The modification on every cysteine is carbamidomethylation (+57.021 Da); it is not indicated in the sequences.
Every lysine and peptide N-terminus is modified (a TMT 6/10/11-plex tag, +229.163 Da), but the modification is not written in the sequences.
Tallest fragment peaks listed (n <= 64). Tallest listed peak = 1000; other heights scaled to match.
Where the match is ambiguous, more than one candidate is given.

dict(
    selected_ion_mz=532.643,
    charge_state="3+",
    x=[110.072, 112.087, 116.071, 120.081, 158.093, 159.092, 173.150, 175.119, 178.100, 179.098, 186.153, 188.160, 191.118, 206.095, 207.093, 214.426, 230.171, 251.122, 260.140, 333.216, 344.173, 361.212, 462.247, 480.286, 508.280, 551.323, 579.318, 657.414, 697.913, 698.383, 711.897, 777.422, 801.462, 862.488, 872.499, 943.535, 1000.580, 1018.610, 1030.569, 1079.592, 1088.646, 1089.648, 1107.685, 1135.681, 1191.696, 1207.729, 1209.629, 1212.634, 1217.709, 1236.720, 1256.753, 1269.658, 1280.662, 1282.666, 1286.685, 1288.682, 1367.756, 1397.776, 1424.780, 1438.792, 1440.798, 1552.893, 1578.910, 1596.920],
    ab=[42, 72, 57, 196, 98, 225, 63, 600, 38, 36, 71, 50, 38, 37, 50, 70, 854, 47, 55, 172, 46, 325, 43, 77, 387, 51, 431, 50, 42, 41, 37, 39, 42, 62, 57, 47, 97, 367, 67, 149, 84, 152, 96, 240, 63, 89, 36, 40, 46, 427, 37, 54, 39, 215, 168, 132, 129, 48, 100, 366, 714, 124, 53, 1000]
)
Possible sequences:
1) MFAPTKTWR (confidence 0.99)
Mods: only the fixed ones
Formula: C69[13C]8H120N16[15N]2O16S
Calculated mass: 1594.9059 Da
Matched intensity: 40%
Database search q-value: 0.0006
Species: Homo sapiens
Peak assignments: 112.087 -> imm R-NH3, 120.081 -> imm F, 158.093 -> y1-NH3, 159.092 -> imm W, 175.119 -> y1, 230.171 -> cleaved tag, 333.216 -> a1, 344.173 -> y2-NH3, 361.212 -> b1, 462.247 -> y3, 480.286 -> a2, 508.280 -> b2, 551.323 -> a3, 579.318 -> b3, 657.414 -> int PTKT, 777.422 -> b5, 1000.580 -> y6-NH3, 1088.646 -> y7, 1217.709 -> b7-H2O

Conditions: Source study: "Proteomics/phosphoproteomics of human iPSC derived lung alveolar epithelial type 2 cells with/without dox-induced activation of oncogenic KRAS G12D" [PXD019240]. Taxonomy: Homo sapiens. Experimental condition: strain: iPSC line with NKX2-1 GFP and SFTPC tdTomato reporters; material: iPSC-derived alveolar epithelial type 2 cells; genotype: doxycycline-inducible KRAS G12D in AAVS1; extract: whole proteome; tmt mix: doxycycline vs vehicle. Digestion of the proteins employed trypsin. The instrument in this experiment was Q Exactive HF-X. Note that fragments of known charge are reported as if singly charged.